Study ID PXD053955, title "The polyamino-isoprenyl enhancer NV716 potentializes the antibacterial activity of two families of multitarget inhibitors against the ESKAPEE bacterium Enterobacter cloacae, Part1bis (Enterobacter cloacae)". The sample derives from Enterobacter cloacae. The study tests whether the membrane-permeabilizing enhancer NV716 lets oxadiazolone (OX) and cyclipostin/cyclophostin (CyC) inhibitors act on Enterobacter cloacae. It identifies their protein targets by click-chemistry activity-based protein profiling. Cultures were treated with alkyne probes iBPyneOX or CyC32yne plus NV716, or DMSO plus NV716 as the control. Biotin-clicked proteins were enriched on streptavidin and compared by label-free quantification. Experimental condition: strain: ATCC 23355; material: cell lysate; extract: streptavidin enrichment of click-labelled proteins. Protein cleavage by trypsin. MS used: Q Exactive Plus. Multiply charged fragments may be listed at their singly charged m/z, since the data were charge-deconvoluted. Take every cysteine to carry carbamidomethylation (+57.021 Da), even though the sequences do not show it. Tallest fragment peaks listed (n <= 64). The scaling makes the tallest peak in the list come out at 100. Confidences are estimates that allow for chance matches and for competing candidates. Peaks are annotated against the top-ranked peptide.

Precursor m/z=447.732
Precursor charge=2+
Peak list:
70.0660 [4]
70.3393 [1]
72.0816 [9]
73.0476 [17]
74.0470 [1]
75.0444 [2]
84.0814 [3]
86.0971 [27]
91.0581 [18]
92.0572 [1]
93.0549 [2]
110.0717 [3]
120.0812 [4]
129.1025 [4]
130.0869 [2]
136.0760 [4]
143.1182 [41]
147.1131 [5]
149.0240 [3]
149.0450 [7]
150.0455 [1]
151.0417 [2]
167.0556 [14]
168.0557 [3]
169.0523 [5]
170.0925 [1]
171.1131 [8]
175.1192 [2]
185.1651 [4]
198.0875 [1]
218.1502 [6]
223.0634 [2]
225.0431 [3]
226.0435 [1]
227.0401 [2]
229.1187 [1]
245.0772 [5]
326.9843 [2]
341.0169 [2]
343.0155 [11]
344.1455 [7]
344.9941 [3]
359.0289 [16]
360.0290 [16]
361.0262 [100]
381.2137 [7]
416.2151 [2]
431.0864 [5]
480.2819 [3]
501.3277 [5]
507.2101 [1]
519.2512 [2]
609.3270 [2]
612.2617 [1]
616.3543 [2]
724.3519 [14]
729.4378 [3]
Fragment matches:
72.0816 → imm. V
84.0814 → imm. K-NH3
86.0971 → imm. L/I
129.1025 → y1-H2O
130.0869 → y1-NH3
136.0760 → imm. Y
143.1182 → a2
147.1131 → y1
171.1131 → b2
218.1502 → y2
344.1455 → int DEV
381.2137 → y3
480.2819 → y4
507.2101 → int DEVY
609.3270 → y5
724.3519 → y6
Leading candidate: GLDEVYAK
Estimated confidence: near certain, 99%
Modifications: none
Theoretical neutral mass: 893.4494 Da
Share of listed intensity explained: 33%